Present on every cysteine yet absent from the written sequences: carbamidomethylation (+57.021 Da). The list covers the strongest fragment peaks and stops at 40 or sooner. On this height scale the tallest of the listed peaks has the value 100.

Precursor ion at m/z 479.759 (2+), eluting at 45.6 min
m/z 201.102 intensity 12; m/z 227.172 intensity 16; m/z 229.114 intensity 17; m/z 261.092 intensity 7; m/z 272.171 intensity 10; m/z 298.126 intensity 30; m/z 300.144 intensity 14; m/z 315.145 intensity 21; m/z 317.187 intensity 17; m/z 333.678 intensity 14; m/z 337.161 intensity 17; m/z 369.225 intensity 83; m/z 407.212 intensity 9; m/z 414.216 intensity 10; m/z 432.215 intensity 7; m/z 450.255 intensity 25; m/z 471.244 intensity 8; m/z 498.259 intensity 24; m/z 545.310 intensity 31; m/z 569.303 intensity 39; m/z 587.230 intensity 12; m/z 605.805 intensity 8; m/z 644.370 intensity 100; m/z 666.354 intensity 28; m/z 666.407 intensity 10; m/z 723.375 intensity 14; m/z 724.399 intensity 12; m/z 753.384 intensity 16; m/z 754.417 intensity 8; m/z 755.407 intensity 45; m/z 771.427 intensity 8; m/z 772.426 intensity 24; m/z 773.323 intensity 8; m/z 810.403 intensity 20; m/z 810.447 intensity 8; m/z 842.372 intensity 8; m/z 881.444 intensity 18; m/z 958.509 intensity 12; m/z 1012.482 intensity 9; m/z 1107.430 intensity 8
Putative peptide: WQVIDAAR - 0.99
Mods: none
Chemical formula: C43H67N13O12
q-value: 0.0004
Precursor neutral mass: 957.503 Da
Assignments:
315.15,b2
317.19,y3
414.22,b3
432.22,y4
471.24,precursor-17(2+)
545.31,y5
644.37,y6
754.42,y7-18
755.41,y7-17
772.43,y7
958.51,precursor

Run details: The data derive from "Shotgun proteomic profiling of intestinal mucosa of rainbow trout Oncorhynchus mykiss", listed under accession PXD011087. Material from Oncorhynchus mykiss was analysed. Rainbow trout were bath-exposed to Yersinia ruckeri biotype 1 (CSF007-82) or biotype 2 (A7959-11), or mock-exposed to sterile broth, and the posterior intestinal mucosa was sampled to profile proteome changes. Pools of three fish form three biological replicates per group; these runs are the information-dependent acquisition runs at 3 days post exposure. Sample conditions: material: posterior intestinal mucosa; treatment: Yersinia ruckeri biotype 1 (CSF007-82) bath exposure; time: 3 days post exposure; extract: FASP tryptic digest. Enzyme: trypsin. For these measurements the instrument was TripleTOF 5600.